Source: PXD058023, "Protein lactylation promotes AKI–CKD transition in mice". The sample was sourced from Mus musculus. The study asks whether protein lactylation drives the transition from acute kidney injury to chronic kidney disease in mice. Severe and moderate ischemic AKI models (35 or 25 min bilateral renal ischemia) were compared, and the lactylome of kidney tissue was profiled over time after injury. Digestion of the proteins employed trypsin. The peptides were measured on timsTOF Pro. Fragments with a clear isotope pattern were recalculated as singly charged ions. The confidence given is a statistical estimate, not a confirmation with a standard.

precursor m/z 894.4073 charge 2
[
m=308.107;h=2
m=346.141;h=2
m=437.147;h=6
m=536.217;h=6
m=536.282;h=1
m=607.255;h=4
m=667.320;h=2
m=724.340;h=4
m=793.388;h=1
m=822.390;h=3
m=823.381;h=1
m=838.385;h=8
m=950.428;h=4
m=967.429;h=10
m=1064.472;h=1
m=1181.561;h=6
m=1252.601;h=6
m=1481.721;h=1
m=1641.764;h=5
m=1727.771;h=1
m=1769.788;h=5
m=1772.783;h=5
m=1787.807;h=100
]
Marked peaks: 536.282: y4, 667.320: y5, 724.340: y6, 838.385: y7, 967.429: y8, 1181.561: y9, 1252.601: y10, 308.107: b2, 437.147: b3, 536.217: b4, 607.255: b5, 950.428: b7, 1064.472: b8, 1787.807: precursor, 346.141: internal-MDV
Candidates, best first:
1. FC[+57.0215]EVAK[+86.0368]ENGMDVFR: 90%
Elemental formula: C77H118N20O25S2 | Explained intensity: 88% | Bond coverage: 9 of 13 | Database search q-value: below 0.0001